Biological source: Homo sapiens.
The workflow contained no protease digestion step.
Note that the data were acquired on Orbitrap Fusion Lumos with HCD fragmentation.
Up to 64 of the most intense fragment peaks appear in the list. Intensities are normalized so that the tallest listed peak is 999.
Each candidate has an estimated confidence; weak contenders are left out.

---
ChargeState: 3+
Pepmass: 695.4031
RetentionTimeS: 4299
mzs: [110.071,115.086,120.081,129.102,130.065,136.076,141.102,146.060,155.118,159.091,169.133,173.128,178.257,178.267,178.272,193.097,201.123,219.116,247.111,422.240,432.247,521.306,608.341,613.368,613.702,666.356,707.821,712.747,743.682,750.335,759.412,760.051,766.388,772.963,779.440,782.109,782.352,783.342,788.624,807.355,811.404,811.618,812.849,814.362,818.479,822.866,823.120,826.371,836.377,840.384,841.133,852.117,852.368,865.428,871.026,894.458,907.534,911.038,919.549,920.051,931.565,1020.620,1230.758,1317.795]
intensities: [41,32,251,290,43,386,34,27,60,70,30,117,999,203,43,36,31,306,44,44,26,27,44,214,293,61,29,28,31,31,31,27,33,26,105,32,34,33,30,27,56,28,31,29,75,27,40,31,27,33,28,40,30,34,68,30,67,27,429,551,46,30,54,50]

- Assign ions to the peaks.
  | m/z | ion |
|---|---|
| 136.08 | imm(Y) |
| 219.12 | a2 |
| 247.11 | b2 |
| 422.24 | PPVQ internal |
| 521.31 | PPVQV internal |
| 608.34 | PPVQVS internal |
| 613.37 | y17^3 |
| 613.70 | y17^3+i |
| 666.36 | y6 |
| 772.96 | y14^2 |
| 779.44 | y7 |
| 871.03 | y16^2 |
| 907.53 | y8 |
| 911.04 | y17-NH3^2 |
| 919.55 | y17^2 |
| 920.05 | y17^2+i |
| 1020.62 | y9 |
| 1230.76 | y11 |
| 1317.80 | y12 |

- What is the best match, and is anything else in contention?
  M(ox)VPPVQVSPLIKLGRYSAL - 99%